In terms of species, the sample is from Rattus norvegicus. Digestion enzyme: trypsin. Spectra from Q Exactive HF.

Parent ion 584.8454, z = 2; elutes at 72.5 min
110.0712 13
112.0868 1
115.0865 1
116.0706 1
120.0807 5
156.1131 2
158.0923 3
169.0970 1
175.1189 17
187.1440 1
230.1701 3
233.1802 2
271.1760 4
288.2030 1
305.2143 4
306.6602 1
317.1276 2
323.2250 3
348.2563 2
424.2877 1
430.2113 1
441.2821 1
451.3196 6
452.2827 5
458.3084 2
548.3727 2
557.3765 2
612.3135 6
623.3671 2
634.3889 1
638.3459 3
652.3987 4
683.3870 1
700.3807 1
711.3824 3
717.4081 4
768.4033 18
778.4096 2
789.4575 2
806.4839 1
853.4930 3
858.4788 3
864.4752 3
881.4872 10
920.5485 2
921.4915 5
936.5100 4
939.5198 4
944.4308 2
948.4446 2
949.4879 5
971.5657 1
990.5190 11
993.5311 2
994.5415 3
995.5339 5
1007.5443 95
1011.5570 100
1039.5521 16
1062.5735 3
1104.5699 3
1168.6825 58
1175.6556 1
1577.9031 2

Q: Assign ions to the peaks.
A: 175.12 y1 +R | 288.20 y2 +L | 458.31 y4 +GL | 557.38 y5 +V | 717.41 y6 +C[Carbamidomethyl] | 452.28 b1 +[TMTpro]-F | 612.31 b2 +C[Carbamidomethyl] | 711.38 b3 +V | 768.40 b4 +G | 881.49 b5 +L | 158.09 y1-17 | 271.18 y2-17 | 441.28 y4-17 | 700.38 y6-17 | 424.29 a1 | 683.39 a3 | 853.49 a5 | 1168.68 parent | 112.09 immonium R-17 | 120.08 immonium F | 305.21 tag ion

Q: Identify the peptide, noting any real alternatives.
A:
- [TMTpro]-FC[Carbamidomethyl]VGLLR [99%]

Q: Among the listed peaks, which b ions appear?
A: b1, b2, b3, b4 and b5.